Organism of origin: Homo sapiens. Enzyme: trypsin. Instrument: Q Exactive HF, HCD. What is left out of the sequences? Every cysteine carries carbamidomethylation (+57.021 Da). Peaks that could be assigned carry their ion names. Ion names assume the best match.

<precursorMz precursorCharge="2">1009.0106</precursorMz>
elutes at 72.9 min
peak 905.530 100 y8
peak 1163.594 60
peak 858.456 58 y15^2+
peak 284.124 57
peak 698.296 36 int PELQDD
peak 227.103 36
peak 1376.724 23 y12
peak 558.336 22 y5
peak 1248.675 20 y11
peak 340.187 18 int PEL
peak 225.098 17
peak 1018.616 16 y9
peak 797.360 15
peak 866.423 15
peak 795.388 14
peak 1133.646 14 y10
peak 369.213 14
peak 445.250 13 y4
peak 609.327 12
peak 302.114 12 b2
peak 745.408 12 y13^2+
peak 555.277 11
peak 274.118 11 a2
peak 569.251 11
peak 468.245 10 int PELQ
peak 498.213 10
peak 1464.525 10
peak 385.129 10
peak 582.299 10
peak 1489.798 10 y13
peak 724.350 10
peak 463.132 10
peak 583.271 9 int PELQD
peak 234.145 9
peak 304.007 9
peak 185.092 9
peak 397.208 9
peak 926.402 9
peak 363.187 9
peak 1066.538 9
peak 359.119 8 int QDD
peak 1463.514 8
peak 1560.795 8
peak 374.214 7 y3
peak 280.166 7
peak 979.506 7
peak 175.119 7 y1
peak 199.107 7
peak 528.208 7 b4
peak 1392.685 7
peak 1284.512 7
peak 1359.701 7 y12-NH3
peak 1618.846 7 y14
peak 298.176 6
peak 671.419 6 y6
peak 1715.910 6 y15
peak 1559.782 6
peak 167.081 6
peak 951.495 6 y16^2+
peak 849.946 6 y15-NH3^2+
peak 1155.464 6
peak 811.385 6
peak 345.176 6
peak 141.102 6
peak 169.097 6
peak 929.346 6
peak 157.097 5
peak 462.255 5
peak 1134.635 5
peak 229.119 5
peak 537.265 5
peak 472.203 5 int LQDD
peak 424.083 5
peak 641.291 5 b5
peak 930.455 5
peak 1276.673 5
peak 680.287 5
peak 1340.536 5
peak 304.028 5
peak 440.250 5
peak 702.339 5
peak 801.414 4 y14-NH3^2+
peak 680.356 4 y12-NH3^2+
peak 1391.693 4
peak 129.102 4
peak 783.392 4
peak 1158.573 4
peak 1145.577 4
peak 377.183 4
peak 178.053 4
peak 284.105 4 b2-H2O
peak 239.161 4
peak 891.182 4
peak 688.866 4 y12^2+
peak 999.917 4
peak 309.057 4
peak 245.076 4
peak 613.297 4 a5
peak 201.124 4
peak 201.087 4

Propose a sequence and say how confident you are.
DWPELQDDIPHILAQAR (confidence 0.99)

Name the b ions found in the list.
b2, b4 and b5.